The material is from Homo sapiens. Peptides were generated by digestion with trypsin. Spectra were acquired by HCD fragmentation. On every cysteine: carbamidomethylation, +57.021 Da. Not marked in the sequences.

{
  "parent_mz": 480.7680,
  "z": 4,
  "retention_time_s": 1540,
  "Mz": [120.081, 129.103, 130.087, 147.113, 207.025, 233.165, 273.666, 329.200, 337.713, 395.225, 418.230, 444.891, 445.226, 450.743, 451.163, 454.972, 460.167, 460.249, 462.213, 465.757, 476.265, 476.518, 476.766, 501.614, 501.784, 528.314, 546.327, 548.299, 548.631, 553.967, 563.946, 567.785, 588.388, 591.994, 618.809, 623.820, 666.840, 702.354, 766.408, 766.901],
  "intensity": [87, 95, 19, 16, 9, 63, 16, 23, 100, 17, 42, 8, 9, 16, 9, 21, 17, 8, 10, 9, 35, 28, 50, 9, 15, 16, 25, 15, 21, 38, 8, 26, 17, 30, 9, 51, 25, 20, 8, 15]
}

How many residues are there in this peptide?
The peptide has 17 residues.

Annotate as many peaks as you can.
147.113 = y1; 418.230 = y4; 546.327 = y5; 273.666 = y5²⁺; 337.713 = y6²⁺; 395.225 = y7²⁺; 567.785 = y10²⁺; 666.840 = y12²⁺; 444.891 = y12³⁺; 702.354 = y13²⁺; 766.408 = y14²⁺; 553.967 = y15³⁺; 588.388 = b5; 501.784 = b9²⁺; 623.820 = b11²⁺; 501.614 = b13³⁺; 591.994 = b16³⁺; 129.103 = y1-H2O; 130.087 = y1-NH3; 528.314 = y5-H2O; 329.200 = y6-NH3²⁺; 450.743 = y8-H2O²⁺; 233.165 = a2; 476.265 = prec-H2O⁴⁺; 476.518 = prec-NH3⁴⁺; 120.081 = imm. F; 445.226 = y12³⁺+i; 476.766 = prec-NH3⁴⁺+i

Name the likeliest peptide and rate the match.
FLKKAPTTDEDKKAAEK (99%)